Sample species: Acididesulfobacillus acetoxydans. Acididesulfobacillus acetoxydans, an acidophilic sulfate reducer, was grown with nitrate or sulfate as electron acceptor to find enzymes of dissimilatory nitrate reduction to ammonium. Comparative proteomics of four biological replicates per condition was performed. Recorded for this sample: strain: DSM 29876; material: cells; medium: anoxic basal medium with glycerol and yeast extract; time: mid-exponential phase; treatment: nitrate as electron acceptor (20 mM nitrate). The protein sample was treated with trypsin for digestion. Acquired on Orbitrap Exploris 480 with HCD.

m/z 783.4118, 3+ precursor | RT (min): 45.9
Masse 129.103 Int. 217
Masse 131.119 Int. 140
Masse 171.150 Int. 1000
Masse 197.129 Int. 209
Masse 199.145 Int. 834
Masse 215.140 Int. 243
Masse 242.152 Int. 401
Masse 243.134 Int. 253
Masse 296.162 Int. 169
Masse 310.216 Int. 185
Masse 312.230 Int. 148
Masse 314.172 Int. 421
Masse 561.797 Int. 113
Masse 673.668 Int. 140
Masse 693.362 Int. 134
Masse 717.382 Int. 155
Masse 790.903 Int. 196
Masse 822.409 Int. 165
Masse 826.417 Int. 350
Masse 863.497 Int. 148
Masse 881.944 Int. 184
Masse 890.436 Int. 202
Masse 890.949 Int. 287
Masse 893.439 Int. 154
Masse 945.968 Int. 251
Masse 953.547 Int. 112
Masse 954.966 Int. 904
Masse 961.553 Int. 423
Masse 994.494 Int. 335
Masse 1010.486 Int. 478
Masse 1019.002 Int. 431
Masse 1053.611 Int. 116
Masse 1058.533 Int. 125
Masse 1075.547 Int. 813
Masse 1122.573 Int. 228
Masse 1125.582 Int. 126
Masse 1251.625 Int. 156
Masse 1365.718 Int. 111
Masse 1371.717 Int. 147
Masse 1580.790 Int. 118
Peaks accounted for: 693.362 y5; 822.409 y6; 893.439 y7; 994.494 y8; 1122.573 y9; 561.797 y9^2; 1251.625 y10; 1580.790 y13; 790.903 y13^2; 826.417 y14^2; 890.436 y15^2; 954.966 y16^2; 1019.002 y17^2; 1075.547 y18^2; 199.145 b2; 312.230 b3; 881.944 y15-17^2; 945.968 y16-18^2; 1010.486 y17-17^2; 171.150 a2; 215.140 int EL-28; 242.152 int LQ; 243.134 int EL
Peptide call: VVLQEQASELEKTAEELFER
P(correct): 99%
Formula: C102H166N26O37
Calculated monoisotopic mass: 2347.1907 Da
Precursor error: +9.7 ppm
Explained intensity: 71%
Organism: Acididesulfobacillus acetoxydans
Precursor neutral mass: 2347.214 Da